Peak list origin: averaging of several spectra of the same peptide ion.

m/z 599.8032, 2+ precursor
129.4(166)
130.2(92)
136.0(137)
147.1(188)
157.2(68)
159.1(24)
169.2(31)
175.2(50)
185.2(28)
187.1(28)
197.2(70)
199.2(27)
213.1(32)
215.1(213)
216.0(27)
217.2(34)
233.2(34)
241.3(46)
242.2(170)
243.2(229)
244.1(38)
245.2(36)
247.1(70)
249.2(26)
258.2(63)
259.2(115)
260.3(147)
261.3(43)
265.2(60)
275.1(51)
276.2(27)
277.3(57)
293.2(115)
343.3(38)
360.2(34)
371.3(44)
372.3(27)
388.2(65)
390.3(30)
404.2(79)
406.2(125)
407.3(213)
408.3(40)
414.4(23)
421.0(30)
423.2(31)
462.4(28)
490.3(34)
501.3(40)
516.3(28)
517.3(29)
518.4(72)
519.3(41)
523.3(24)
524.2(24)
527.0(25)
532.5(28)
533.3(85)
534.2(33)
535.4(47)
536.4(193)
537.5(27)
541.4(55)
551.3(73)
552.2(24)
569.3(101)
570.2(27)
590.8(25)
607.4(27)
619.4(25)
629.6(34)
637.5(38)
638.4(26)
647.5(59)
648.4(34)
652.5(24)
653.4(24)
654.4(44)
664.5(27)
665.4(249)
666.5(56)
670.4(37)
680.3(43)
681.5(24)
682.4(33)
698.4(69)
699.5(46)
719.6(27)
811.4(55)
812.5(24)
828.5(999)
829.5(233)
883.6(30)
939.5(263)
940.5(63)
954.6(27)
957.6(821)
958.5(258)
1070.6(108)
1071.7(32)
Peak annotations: 147.1 y1 +K, 260.3 y2 +L, 407.3 y3 +F, 536.4 y4 +E, 665.4 y5 +E, 828.5 y6 +Y, 957.6 y7 +E, 1070.6 y8 +I, 242.2 b3 +GAI, 371.3 b4 +E, 939.5 b8, 243.2 y2-NH3, 390.3 y3-NH3, 518.4 y4-H2O, 647.5 y5-H2O, 811.4 y6-NH3, 516.3 b5-H2O, 343.3 a4, 136.0 imm(Y), 408.3 y3 iso1, 537.5 y4 iso1, 666.5 y5 iso1, 812.5 y6-NH3 iso1, 829.5 y6 iso1, 958.5 y7 iso1, 1071.7 y8 iso1
Peptide candidates:
1. GAIEYEEFLK: 99%
Chemical formula: C56H83N11O18
Theoretical neutral mass: 1197.5918 Da
Backbone bonds with an ion: 8 of 9
Residues the ladder does not order: G1-A2

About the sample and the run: Sample organism: Zea mays. The data were collected using HCD fragmentation. Low-resolution MS/MS; allow 0.5 m/z on fragment masses.